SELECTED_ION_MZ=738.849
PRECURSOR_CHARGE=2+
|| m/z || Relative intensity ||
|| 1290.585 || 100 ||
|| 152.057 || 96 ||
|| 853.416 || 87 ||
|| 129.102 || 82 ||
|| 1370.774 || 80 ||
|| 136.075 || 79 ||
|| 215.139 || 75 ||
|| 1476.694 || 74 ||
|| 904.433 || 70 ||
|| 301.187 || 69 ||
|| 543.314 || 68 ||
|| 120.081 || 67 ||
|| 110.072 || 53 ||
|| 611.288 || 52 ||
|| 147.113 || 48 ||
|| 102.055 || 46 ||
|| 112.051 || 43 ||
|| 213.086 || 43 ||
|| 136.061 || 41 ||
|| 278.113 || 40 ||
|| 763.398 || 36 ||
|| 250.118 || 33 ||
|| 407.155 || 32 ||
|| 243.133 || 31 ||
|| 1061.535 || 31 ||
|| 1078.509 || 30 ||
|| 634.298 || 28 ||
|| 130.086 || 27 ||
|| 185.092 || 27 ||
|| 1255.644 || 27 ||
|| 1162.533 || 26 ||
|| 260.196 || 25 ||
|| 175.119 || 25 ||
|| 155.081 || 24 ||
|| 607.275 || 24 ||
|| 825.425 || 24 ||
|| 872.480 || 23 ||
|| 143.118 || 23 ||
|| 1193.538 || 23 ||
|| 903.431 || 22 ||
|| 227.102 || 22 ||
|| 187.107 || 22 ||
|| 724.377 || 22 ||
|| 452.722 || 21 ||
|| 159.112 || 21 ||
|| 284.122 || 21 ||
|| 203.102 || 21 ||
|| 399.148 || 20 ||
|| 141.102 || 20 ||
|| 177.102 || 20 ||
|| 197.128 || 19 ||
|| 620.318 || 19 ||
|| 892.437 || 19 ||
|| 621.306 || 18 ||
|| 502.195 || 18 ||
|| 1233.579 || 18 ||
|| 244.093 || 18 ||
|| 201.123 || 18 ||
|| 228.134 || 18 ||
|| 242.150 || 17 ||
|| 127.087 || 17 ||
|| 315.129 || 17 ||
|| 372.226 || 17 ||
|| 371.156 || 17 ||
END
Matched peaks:
| m/z | ion |
|---|---|
| 147.113 | y1 +K |
| 260.196 | y2 +L |
| 543.314 | y5 +PGE |
| 763.398 | y7 +GY |
| 892.437 | y8 +E |
| 1078.509 | y10 +GE |
| 1193.538 | y11 +D |
| 1290.585 | y12 +P |
| 187.107 | b2 +VS |
| 129.102 | y1-H2O |
| 130.086 | y1-NH3 |
| 159.112 | a2 |
| 1476.694 | prec |
| 284.122 | int PGE |
| 399.148 | int PDGE |
| 102.055 | immonium E |
| 136.075 | immonium Y |
Candidates:
- VSPDGEEGYPGELK [99%]
Mods: none
Calculated monoisotopic mass: 1475.6780 Da
Matched intensity: 32%
Organism: Mus musculus
Precursor neutral mass: 1475.683 Da
Residues whose order the peaks leave open: V1-S2, G5-E6, G8-Y9, P10-E12

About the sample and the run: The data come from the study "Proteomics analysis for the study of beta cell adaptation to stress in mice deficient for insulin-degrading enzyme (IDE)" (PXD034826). Sample origin: Mus musculus. Recorded for this sample: strain: NOD; material: pancreatic islets. Enzymatic digestion was performed using trypsin. Mass spectrometer: timsTOF. Peaks come from MaxQuant's processed lists, in which most multiply charged fragments are given as 1+.